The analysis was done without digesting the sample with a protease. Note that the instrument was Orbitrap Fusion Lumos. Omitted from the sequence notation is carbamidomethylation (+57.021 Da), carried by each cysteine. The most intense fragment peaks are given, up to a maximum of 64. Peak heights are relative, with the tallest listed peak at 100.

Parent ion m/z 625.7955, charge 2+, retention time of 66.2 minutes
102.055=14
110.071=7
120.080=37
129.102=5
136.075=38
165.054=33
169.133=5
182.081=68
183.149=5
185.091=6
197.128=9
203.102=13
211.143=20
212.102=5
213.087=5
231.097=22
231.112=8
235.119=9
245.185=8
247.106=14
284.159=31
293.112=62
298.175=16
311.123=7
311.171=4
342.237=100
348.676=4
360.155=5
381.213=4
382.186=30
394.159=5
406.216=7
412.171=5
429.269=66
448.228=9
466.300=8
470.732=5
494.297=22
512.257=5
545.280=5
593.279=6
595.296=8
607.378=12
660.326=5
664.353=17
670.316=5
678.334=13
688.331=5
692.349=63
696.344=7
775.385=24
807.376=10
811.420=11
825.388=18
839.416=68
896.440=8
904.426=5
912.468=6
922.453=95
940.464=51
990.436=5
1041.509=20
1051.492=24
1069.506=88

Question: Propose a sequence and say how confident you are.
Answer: FPHPNVFTEY
P(correct): 99%

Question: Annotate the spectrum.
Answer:
- Imm-E, 102.055
- Imm-H, 110.071
- Imm-F, 120.080
- Imm-Y, 136.075
- y_1, 182.081
- TE-CO internal, 203.102
- PN internal, 212.102
- TE-H2O internal, 213.087
- TE internal, 231.097
- PH internal, 235.119
- y_2-H2O, 293.112
- y_2, 311.123
- PNV internal, 311.171
- b_3, 382.186
- y_3-H2O, 394.159
- y_3, 412.171
- HPNV internal, 448.228
- b_8^2, 470.732
- PHPNV internal, 545.280
- b_5, 593.279
- a_6, 664.353
- PNVFTE internal, 688.331
- b_6, 692.349
- a_7, 811.420
- b_7, 839.416
- a_8, 912.468
- b_8-H2O, 922.453
- b_8, 940.464
- a_9, 1041.509
- b_9-H2O, 1051.492
- b_9, 1069.506